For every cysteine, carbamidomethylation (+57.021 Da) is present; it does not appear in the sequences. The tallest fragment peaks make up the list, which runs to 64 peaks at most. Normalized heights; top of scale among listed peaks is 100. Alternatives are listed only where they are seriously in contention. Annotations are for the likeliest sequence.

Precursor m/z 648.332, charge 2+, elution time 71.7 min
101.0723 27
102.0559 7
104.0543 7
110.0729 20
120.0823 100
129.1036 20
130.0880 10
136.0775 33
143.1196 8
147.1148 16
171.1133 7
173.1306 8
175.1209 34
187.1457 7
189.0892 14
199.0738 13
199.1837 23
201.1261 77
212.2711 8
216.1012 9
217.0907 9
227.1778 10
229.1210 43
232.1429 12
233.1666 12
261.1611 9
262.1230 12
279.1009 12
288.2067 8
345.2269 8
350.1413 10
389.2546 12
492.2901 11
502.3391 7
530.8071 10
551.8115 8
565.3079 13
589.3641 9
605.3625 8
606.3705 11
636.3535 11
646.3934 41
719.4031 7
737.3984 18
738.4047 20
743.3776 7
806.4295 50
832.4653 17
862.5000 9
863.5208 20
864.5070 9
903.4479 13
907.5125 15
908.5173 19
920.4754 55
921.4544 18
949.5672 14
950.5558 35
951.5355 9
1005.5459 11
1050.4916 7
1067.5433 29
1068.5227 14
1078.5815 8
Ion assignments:
* 120.0823 = imm F
* 175.1209 = y1
* 201.1261 = a2
* 229.1210 = b2
* 233.1666 = int(LF-CO)
* 261.1611 = int(LF)
* 262.1230 = int(FN)
* 288.2067 = y2
* 389.2546 = y3
* 502.3391 = y4
* 646.3934 = y6
* 806.4295 = y7
* 903.4479 = y8-NH3
* 920.4754 = y8
* 1067.5433 = y9
Candidate: DLFNCGSLTIR [99%]
Modifications: only the fixed ones; Chemical formula: C55H90N16O18S; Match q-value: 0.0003; Specificity: one end was not made by the enzyme

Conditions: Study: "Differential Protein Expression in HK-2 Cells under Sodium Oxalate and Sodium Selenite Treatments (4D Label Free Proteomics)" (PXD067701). The sample under study is from Homo sapiens. Recorded for this sample: strain: HK-2; material: cells. The digest was prepared with trypsin. MS instrument: Q Exactive | fragmentation: HCD.